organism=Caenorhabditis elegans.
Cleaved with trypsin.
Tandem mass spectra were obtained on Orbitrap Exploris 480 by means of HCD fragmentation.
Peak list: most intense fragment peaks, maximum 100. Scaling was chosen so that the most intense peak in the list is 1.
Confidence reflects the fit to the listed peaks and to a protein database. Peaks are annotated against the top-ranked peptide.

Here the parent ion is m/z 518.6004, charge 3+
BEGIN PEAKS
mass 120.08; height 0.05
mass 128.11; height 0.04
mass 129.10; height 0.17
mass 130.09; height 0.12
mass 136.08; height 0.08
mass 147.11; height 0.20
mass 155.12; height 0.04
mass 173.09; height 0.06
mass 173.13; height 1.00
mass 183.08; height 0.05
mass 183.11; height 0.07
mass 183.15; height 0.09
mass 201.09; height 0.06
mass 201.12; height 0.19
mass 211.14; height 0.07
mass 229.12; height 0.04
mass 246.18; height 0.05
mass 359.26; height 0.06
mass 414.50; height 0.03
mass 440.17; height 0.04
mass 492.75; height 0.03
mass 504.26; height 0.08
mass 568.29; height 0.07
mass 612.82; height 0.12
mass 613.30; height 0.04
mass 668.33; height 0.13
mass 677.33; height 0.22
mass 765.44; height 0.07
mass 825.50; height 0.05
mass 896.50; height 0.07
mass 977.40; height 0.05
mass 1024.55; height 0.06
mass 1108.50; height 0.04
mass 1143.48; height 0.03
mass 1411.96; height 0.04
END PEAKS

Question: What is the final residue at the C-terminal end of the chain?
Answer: Lysine [K].

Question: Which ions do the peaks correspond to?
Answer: 147.11 (y1 +K) | 246.18 (y2 +V) | 359.26 (y3 +I) | 765.44 (y6 +YKD) | 896.50 (y7 +M) | 1024.55 (y8 +Q) | 612.82 (y10²⁺ +AE) | 677.33 (y11²⁺ +E) | 201.12 (b2 +TV) | 129.10 (y1-H2O) | 130.09 (y1-NH3) | 504.26 (y8-NH3²⁺) | 568.29 (y9-H2O²⁺) | 668.33 (y11-H2O²⁺) | 183.11 (b2-H2O) | 173.13 (a2) | 173.09 (int(EA-CO)) | 183.08 (int(EA-H2O)) | 201.09 (int(EA)) | 229.12 (int(VE)) | 136.08 (Imm-Y)

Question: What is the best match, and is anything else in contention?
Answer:
1) TVEAEQMYKDIVK | 99%

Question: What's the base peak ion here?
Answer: m/z 173.13 corresponds to a2, i.e. the first 2 residues (TV), charge 1+, minus CO.

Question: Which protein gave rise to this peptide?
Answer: RNA polymerase-associated protein CTR9 (ctr-9, Q03560), residues 542 to 554.

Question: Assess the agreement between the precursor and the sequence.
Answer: Calculation gives m/z 518.6008, hence an error of -0.9 ppm.

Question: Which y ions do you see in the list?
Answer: y1, y2, y3, y6, y7, y8, y10 and y11.